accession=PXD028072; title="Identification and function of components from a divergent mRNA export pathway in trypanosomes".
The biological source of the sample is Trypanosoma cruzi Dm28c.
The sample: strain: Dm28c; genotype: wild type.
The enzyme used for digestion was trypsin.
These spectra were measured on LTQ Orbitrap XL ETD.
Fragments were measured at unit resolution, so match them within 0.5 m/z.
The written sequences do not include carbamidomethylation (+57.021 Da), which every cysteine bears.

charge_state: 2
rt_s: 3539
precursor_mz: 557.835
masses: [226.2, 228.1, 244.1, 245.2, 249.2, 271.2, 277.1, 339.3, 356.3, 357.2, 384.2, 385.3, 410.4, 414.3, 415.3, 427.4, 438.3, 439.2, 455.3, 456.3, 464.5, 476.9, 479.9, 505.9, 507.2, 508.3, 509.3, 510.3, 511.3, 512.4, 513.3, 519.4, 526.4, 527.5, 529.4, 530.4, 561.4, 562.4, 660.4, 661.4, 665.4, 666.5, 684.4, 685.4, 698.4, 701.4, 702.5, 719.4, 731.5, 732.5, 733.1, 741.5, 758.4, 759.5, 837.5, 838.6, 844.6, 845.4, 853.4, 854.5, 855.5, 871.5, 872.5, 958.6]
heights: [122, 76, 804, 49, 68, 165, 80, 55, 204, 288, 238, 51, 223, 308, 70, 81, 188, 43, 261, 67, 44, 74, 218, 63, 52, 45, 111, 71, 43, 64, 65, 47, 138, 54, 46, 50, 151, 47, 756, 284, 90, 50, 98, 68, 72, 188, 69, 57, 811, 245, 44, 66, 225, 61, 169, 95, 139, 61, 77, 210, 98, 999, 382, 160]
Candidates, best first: {"GVNLAVFGIPK": 0.50, "GVNIAVFGIPK": 0.50}
Precursor neutral mass: 1113.655 Da
Ion assignments under the best match: y2-H2O = 226.2, y2 = 244.1, b3 = 271.2, y3-H2O = 339.3, a4 = 356.3, y3 = 357.2, b4 = 384.2, b4 iso1 = 385.3, y4 = 414.3, y4 iso1 = 415.3, b5-NH3 = 438.3, b5-NH3 iso1 = 439.2, b5 = 455.3, b5 iso1 = 456.3, y9(2+) = 479.9, a6 = 526.4, y10(2+) = 529.4, y5 = 561.4, y5 iso1 = 562.4, y6 = 660.4, y6 iso1 = 661.4, b7-NH3 = 684.4, b7 = 701.4, b7 iso1 = 702.5, y7 = 731.5, y7 iso1 = 732.5, b8-NH3 = 741.5, b8 = 758.4, b8 iso1 = 759.5, y8 = 844.6, b9-H2O = 853.4, b9-NH3 = 854.5, b9-NH3 iso1 = 855.5, b9 = 871.5, b9 iso1 = 872.5, y9 = 958.6